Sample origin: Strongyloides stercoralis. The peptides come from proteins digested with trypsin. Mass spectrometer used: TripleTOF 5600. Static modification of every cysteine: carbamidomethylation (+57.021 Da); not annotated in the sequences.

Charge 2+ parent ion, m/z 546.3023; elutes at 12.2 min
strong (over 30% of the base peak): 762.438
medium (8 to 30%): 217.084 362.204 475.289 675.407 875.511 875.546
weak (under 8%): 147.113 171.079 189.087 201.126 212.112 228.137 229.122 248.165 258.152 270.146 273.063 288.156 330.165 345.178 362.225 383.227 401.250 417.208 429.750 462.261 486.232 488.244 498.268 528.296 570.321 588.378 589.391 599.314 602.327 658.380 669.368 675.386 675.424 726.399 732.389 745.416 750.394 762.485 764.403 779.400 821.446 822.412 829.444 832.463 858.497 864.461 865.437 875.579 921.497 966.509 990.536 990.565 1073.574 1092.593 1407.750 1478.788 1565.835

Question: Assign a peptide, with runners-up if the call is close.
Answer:
#1 TDISSIINTK, firm, 99%

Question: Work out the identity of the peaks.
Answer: y1 147.113 | y2 248.165 | y3 362.204 | y4 475.289 | y5 588.378 | y6 675.407 | y7 762.438 | y8 875.511 | y9 990.536 | b2 217.084 | b3 330.165 | y3-NH3 345.178 | y6-NH3 658.380 | y7-NH3 745.416 | y8-NH3 858.497 | y8-NH3(2+) 429.750 | b6-H2O 599.314 | a2 189.087 | internal-IN 228.137 | internal-ISS-H2O 270.146 | internal-ISS 288.156

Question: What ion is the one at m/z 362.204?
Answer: That peak, m/z 362.204, is y3: the last 3 residues (NTK), charge 1+.